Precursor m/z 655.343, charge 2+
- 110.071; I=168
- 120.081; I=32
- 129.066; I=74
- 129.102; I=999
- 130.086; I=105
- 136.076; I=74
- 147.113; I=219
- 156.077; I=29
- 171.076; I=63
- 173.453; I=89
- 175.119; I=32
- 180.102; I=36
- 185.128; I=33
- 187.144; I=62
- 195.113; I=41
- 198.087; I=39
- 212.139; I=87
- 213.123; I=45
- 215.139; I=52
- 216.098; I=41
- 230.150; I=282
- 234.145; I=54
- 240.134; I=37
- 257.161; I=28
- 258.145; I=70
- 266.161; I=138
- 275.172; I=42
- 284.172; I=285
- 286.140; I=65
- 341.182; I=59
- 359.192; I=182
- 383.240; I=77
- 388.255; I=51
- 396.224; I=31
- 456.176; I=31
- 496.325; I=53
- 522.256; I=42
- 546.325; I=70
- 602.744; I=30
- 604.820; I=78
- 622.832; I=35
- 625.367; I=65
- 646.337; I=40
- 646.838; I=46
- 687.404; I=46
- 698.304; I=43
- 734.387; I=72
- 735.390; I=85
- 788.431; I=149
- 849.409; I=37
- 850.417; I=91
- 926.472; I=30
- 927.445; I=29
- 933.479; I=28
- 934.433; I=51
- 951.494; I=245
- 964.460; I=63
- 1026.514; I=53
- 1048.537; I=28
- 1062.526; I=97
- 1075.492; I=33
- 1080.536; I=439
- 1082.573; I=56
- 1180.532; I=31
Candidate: TKEYYELVHK, very strong, 99%
Modifications: none
Formula: C61H92N14O18
Bonds covered: 9 of 9
Protein: Lipopolysaccharide biosynthesis protein RfbH (rfbH, A0AA86AQ94)
Residues: 15-24
Taxon: Sulfurospirillum multivorans
Precursor neutral mass: 1308.671 Da
Peak assignments:
Imm-H: 110.07
y(1)-H2O: 129.10
y(1)-NH3: 130.09
Imm-Y: 136.08
y(1): 147.11
b(2)-H2O: 212.14
b(2)-NH3: 213.12
b(2): 230.15
internal-KE-H2O: 240.13
internal-KE: 258.15
y(2)-H2O: 266.16
y(2): 284.17
b(3)-H2O: 341.18
b(3): 359.19
y(3): 383.24
internal-EYY: 456.18
y(4): 496.33
b(4): 522.26
y(9)++: 604.82
y(5): 625.37
parent-H2O++: 646.34
parent-H2O++ M+1: 646.84
y(6): 788.43
b(7): 927.45
y(7)-H2O: 933.48
y(7): 951.49
b(8): 1026.51
y(8)-H2O: 1062.53
y(8): 1080.54

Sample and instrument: The study covers Sulfurospirillum multivorans and Sulfurospirillum cavolei NBRC 109482. Sample conditions: material: cells; extract: crude extract, short SDS gel cleanup. Cleavage enzyme: trypsin. Acquisition: HCD on Orbitrap Fusion.